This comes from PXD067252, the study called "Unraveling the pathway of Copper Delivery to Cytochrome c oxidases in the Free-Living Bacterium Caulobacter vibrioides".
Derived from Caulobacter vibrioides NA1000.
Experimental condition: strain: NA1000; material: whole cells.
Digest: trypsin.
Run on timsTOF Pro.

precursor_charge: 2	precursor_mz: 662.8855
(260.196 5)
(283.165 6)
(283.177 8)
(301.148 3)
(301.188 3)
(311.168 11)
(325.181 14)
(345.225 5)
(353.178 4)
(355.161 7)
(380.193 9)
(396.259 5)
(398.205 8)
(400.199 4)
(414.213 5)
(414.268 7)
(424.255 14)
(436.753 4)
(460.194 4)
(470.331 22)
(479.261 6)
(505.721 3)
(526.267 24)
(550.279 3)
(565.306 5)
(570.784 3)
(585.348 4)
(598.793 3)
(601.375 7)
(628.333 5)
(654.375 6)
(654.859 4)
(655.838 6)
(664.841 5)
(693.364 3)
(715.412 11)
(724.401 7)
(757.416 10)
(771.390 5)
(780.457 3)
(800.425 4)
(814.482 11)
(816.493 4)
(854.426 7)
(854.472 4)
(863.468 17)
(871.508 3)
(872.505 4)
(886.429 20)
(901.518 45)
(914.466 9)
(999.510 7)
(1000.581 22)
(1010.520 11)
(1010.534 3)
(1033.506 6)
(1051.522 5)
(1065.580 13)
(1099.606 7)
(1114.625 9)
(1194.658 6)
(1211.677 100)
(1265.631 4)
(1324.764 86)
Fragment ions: y2+ = 260.196; NVS internal = 301.148; PNV internal = 311.168; b3+ = 325.181; a4+ = 396.259; PNVS internal = 398.205; b4+ = 424.255; y4+ = 470.331; y5+ = 601.375; parent-NH3++ = 654.375; y6+ = 715.412; b7+ = 724.401; y7+ = 814.482; y8+ = 901.518; y9+ = 1000.581; b10+ = 1065.580; y10+ = 1114.625; y11-NH3+ = 1194.658; y11+ = 1211.677; parent+ = 1324.764
What it could be:
1. IPNVSVNMPLIK, probability 0.99
Theoretical neutral mass: 1323.7584 Da | Mass error: -1.5 ppm | Matched intensity: 60% | Bonds covered: 9 of 11 | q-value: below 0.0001 | Species: Caulobacter vibrioides | Precursor neutral mass: 1323.756 Da